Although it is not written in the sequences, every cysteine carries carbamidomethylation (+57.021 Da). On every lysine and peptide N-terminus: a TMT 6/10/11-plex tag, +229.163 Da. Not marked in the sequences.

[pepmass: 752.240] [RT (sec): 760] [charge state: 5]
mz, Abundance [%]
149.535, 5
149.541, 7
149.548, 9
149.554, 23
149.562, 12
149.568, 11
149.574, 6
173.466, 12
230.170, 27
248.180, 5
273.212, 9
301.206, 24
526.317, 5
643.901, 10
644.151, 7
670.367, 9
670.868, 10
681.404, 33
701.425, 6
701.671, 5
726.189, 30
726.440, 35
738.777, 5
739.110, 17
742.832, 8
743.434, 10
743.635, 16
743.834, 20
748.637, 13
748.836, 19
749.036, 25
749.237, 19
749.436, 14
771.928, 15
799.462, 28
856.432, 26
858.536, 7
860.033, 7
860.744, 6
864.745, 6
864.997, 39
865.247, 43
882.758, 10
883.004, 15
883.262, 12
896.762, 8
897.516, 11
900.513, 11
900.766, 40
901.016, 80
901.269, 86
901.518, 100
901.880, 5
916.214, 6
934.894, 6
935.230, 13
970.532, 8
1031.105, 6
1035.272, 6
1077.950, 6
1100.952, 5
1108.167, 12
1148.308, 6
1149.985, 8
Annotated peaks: 681.404 = y8 2+, 860.033 = y9 2+, 1108.167 = y14 2+, 739.110 = y14 3+, 934.894 = y17 3+, 1035.272 = y20 3+, 1077.950 = y21 3+, 301.206 = b1, 526.317 = b3, 856.432 = b6, 771.928 = b10 2+, 970.532 = b14 2+, 799.462 = b16 3+, 273.212 = a1, 748.637 = p-H2O 5+, 748.836 = p-NH3 5+, 230.170 = tag ion, 749.036 = p-NH3 5+ M+1, 749.237 = p-NH3 5+ M+2, 749.436 = p-NH3 5+ M+3, 935.230 = y17 3+ M+1
First choice: APQQSDVTEKPTAQVKPAETTEKK
Confidence: 90%
Modifications: only the fixed ones
Calculated monoisotopic mass: 3756.1647 Da
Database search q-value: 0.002
Protein: Ribosomal protein bL31m N-terminal domain-containing protein (CTHT_0068300, G0SH12)
Taxon: Chaetomium thermophilum
Residues the ladder does not order: P2-Q3, S5-D6, T8-K10, P11-Q14, P17-K24

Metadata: The sample originates from Thermochaetoides thermophila. The sample was digested using trypsin. The measurements used Q Exactive Plus as the mass spectrometer and HCD for fragmentation.